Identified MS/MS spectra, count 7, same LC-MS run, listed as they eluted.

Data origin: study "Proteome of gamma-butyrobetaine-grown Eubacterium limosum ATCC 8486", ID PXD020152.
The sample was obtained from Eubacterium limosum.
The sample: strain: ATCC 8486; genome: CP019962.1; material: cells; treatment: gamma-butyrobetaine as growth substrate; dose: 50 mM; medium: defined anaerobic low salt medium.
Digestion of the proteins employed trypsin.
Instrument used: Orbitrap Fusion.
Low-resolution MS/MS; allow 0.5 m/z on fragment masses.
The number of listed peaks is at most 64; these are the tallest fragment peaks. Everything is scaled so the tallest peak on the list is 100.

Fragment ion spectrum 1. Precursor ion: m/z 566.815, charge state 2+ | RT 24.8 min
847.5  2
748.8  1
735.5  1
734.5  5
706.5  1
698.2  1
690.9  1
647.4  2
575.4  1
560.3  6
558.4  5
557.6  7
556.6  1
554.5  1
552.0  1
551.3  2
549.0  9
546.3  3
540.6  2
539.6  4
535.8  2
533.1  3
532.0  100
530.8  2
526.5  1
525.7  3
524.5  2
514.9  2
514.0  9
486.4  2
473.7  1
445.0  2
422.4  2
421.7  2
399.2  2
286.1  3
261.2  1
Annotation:
* 734.5 = y7
* 546.3 = y5
* 286.1 = b3
* 647.4 = y6
* 847.5 = y8
* 399.2 = b4
* 735.5 = y7 iso1
Proposed peptide: ADVLSTTAINK
Est. probability: 90%
Formula: C48H85N13O18 | Organism: Eubacterium limosum | Neutral mass: 1131.615 Da

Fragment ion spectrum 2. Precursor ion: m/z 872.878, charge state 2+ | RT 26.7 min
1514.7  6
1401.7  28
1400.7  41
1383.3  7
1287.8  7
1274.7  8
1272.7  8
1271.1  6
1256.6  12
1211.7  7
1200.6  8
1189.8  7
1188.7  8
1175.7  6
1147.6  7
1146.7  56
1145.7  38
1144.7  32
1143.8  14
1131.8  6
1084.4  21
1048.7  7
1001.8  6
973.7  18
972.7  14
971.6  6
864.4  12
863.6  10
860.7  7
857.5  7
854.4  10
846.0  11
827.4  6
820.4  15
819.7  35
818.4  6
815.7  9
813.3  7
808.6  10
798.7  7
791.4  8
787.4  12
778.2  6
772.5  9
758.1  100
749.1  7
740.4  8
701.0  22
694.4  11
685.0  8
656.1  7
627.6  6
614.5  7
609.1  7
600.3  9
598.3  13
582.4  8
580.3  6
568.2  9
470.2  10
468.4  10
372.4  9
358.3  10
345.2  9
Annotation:
* 758.1 = y14^2
* 1400.7 = y13
* 1401.7 = y13 iso1
* 701.0 = y13^2
* 973.7 = y8
* 808.6 = y7-18
* 345.2 = b3
* 772.5 = b8
* 1188.7 = y11
* 614.5 = b6
* 1211.7 = b11
* 749.1 = y14-18^2
* 1048.7 = b10
* 1189.8 = y11 iso1
* 1131.8 = y10
* 1514.7 = y14
Proposed peptide: MVNPDGSAFEYANDSK
Est. probability: 99%
Formula: C74H109N19O28S | Organism: Eubacterium limosum | Neutral mass: 1743.741 Da

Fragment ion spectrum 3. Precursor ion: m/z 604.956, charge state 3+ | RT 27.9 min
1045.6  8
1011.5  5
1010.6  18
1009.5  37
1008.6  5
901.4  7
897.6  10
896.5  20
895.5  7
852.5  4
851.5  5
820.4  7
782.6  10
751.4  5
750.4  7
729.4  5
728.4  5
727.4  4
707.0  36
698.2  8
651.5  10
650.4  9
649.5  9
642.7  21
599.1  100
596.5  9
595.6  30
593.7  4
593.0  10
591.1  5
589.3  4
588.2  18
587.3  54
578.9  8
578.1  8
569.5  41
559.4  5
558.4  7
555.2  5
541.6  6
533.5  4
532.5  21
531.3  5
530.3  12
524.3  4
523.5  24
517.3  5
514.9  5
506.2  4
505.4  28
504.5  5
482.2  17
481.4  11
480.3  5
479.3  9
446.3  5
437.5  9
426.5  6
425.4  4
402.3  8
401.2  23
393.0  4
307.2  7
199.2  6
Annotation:
* 599.1 = precursor-18^3
* 587.3 = y5
* 707.0 = b13^2
* 523.5 = b10-18^2
* 401.2 = y3
* 642.7 = b12^2
* 532.5 = b10^2
* 588.2 = y5 iso1
* 482.2 = b9^2
* 530.3 = y4
* 1045.6 = b10-18
* 402.3 = y3 iso1
* 750.4 = y6
* 820.4 = b7
* 851.5 = y7
* 446.3 = b8^2
* 531.3 = y4 iso1
Proposed peptide: HFIFSSTAATYGEPER
Est. probability: 99%
Formula: C82H117N21O26 | Neutral mass: 1811.846 Da

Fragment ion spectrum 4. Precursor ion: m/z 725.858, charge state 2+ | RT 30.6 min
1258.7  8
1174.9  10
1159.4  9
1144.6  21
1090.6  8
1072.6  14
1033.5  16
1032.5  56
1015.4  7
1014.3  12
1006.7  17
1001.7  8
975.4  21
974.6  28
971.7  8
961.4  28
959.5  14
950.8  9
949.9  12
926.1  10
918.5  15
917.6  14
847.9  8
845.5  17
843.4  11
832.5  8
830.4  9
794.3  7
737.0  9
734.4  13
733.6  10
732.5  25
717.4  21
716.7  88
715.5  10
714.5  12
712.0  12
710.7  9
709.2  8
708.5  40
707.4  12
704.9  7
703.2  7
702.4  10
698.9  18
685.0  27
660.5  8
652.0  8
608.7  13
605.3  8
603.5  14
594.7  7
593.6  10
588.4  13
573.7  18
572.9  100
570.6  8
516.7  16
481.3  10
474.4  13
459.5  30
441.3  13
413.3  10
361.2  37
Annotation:
* 361.2 = y3
* 974.6 = y8
* 975.4 = y8 iso1
* 845.5 = y7
* 603.5 = y5
* 959.5 = b8-18
* 1072.6 = b9-18
* 474.4 = y4
* 707.4 = a6
* 830.4 = b7-18
* 1090.6 = b9
* 1258.7 = b11-18
Proposed peptide: EM(ox)SIEELELSVR
Est. probability: 99%
Formula: C60H103N15O24S | Organism: Eubacterium limosum | Neutral mass: 1449.701 Da

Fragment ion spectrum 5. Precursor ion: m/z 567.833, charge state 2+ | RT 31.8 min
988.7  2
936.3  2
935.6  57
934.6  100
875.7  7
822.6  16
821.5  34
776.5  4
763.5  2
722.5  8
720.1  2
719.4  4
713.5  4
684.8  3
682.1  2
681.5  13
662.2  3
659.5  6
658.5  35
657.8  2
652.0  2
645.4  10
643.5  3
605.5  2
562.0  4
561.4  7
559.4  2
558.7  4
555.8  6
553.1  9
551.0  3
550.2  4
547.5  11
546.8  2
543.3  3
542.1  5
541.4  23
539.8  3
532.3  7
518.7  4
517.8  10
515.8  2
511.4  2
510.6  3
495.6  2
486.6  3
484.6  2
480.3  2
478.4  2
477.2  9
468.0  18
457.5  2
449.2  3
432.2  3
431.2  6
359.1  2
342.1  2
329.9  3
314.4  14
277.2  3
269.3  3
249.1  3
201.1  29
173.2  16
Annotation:
* 934.6 = y8
* 935.6 = y8 iso1
* 658.5 = y6
* 821.5 = y7
* 201.1 = b2
* 468.0 = y8^2
* 822.6 = y7 iso1
* 173.2 = a2
* 314.4 = b3
* 477.2 = b4
* 875.7 = b8
* 561.4 = y5
* 659.5 = y6 iso1
* 776.5 = b7
* 449.2 = a4
* 478.4 = b4 iso1
* 988.7 = b9
Proposed peptide: TVIYPMAVLK
Est. probability: 99%
Formula: C54H91N11O13S | Neutral mass: 1133.651 Da

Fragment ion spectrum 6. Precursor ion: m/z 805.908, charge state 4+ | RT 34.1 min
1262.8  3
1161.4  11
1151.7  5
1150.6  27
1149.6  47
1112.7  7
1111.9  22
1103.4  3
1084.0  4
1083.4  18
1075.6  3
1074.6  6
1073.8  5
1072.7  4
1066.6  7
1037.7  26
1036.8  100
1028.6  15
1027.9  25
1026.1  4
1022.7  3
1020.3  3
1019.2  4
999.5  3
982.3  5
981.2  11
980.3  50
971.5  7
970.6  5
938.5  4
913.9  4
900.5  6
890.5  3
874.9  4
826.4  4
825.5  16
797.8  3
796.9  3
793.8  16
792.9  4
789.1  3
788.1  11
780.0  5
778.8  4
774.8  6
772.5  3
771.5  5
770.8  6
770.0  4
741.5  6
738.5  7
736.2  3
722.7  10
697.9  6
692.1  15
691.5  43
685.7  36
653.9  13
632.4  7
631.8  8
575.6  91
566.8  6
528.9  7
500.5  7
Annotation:
* 1036.8 = b20^2
* 575.6 = y5 or y10^2
* 980.3 = b19^2
* 1149.6 = y10
* 1150.6 = y10 iso1
* 1027.9 = b20-18^2
* 1111.9 = y20^2
* 1083.4 = y19^2
* 825.5 = y7
* 1161.4 = y21^2
* 722.7 = y19^3
* 631.8 = y11^2
* 738.5 = y6
* 900.5 = b9
* 938.5 = y8
* 826.4 = y7 iso1
* 999.5 = b10
* 1262.8 = y11
Proposed peptide: QAIDGDTAQVGPQIAEHLNIPNISYAEDIK
Est. probability: 90%
Formula: C140H222N38O49 | Organism: Eubacterium limosum | Neutral mass: 3219.603 Da

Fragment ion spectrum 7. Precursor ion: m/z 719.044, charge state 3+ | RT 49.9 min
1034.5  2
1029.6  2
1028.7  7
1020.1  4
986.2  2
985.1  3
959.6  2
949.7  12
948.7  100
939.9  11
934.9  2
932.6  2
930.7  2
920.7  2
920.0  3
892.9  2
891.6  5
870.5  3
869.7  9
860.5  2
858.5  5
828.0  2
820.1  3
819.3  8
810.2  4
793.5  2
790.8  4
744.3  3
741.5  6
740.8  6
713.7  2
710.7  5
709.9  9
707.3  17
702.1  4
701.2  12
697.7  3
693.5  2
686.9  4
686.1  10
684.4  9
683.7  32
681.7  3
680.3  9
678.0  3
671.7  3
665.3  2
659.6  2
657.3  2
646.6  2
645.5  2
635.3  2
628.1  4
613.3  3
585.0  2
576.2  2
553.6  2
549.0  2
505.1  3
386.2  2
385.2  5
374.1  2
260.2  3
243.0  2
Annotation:
* 948.7 = y19^2
* 939.9 = y19-18^2 or y19-17^2
* 686.1 = y20^3
* 680.3 = y20-18^3
* 869.7 = y17^2
* 819.3 = y16^2 or b17-18^2
* 1028.7 = y20^2
* 858.5 = y8
* 385.2 = y3
* 628.1 = y12^2
* 260.2 = b2
* 920.0 = y18^2
* 959.6 = y9
* 549.0 = y10^2
* 657.3 = b7-18
* 576.2 = b6
Proposed peptide: VC(cam)GTTGVILSAHTSLGTDPIR
Est. probability: 99%
Formula: C91H155N27O31S | Organism: Eubacterium limosum | Neutral mass: 2154.110 Da